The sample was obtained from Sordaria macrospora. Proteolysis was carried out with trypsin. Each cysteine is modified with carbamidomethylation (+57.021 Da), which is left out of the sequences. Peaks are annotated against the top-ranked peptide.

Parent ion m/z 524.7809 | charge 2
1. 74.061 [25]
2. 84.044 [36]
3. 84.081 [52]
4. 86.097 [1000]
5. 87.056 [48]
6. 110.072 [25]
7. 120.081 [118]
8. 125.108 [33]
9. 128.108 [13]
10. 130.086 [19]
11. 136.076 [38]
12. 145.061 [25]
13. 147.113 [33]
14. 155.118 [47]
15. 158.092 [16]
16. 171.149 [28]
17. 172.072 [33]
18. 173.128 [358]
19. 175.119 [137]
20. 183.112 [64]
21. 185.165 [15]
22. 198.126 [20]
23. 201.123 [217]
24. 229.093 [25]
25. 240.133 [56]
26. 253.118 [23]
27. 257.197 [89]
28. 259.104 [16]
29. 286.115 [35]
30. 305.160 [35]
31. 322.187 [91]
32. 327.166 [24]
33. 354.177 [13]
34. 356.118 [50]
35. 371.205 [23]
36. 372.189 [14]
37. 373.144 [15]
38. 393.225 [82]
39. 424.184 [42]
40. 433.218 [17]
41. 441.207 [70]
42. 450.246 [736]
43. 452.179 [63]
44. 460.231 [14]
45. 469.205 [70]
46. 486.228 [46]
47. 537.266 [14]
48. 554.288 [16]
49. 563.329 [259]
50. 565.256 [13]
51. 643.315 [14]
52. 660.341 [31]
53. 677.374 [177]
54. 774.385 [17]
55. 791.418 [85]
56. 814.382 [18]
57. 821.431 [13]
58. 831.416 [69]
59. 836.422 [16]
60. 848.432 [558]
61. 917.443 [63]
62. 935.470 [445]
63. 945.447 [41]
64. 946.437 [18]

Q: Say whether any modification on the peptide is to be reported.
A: Nope.

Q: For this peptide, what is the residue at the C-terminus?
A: R = arginine.

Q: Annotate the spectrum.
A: Imm-L/I 86.097, Imm-N 87.056, Imm-F 120.081, int(SG) 145.061, y1-17 158.092, int(GN) 172.072, a2 173.128, y1 175.119, b2-18 183.112, b2 201.123, int(NN) 229.093, b3-18 240.133, int(SGN) 259.104, int(GNN) 286.115, y2-17 305.160, y2 322.187, b4-18 354.177, b4 372.189, int(SGNN) 373.144, y3 393.225, y4-17 433.218, y4 450.246, b5-17 469.205, b5 486.228, y5 563.329, y6-17 660.341, y6 677.374, y7-17 774.385, y7 791.418, y8-17 831.416, y8 848.432, y9 935.470

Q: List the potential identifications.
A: LSGNNLGAFR
Posterior probability: 99%

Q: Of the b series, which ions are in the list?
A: b2, b4 and b5.

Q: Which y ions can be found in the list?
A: y1, y2, y3, y4, y5, y6, y7, y8 and y9.